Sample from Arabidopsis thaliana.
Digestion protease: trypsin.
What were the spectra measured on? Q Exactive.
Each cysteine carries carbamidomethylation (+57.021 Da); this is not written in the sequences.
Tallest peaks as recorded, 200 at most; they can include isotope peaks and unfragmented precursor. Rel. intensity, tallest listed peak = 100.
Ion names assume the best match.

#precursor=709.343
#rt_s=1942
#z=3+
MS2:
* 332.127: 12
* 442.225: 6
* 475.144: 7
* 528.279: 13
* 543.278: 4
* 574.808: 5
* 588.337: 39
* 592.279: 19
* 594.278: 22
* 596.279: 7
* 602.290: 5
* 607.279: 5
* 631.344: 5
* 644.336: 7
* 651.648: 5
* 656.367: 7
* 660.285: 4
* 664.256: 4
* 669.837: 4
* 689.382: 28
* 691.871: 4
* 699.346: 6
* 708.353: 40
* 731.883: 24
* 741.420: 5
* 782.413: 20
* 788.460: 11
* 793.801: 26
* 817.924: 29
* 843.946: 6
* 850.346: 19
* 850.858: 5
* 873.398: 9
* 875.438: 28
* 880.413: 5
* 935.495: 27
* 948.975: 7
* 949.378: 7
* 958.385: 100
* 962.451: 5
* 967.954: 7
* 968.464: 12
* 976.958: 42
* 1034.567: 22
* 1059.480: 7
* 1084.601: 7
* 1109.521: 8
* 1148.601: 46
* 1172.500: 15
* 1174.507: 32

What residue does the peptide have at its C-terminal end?
Lysine, i.e. K.

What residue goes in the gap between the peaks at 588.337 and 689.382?
They sit 101.045 apart, and that matches threonine (T) (residue mass 101.048).

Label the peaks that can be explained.
588.337 y5; 689.382 y6 +T; 788.460 y7 +V; 935.495 y8 +M(ox); 1034.567 y9 +V; 1148.601 y10 +N; 574.808 y10^2; 631.344 y11^2 +L; 731.883 y13^2 +SN; 782.413 y14^2 +T; 817.924 y15^2 +A; 875.438 y16^2 +D; 948.975 y17^2 +F; 664.256 b6; 1084.601 y10-64; 475.144 b4-17; 1174.507 b11-17

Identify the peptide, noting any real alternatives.
DNFDATSNLNVM(ox)VTPTDKK (almost certain)